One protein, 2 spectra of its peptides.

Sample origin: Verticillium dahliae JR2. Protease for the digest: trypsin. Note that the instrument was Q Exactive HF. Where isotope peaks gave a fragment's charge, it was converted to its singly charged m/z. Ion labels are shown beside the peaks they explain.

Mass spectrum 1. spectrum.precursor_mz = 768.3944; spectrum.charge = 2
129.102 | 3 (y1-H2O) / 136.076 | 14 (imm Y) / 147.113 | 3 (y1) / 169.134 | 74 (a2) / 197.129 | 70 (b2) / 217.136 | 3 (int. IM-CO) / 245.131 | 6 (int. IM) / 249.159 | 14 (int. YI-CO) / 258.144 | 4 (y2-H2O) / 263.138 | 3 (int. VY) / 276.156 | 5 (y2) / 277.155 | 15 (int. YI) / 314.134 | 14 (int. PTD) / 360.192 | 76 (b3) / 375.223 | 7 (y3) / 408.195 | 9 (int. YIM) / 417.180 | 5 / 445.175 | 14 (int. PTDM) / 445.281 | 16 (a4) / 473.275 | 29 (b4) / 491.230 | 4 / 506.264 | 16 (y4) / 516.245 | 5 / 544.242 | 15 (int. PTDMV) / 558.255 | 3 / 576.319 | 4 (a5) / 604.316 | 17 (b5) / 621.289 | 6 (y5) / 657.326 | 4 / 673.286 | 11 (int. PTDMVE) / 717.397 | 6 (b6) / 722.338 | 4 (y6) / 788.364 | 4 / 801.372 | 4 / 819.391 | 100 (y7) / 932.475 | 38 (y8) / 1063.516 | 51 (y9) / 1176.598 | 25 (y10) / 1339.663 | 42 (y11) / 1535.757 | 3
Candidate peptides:
1) PVYIMLPTDMVEK (almost certain, 99%)

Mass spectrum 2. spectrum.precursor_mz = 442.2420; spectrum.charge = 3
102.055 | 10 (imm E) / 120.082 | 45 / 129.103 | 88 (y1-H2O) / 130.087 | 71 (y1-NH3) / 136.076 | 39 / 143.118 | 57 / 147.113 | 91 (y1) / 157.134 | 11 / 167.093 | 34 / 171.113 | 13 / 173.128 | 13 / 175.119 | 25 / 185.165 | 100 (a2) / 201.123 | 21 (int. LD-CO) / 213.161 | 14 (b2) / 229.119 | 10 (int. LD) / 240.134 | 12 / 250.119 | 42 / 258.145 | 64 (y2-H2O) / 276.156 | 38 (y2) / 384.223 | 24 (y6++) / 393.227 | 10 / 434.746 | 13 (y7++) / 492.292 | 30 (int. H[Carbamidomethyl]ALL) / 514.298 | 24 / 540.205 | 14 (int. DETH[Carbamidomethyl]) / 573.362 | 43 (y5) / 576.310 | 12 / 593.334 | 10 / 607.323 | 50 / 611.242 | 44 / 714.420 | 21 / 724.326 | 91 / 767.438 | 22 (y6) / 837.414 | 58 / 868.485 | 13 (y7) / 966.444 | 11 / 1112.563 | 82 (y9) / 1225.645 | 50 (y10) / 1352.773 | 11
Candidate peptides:
1) VLDETH[Carbamidomethyl]ALLEK (highly likely, 90%)

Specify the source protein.
Pyruvate decarboxylase (BJF96_g10023, A0A2J8D0J1).

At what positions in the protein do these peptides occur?
PVYIMLPTDMVEK (170-182), VLDETHALLEK (235-245).

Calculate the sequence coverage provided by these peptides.
4% coverage, from 24 of 574 residues.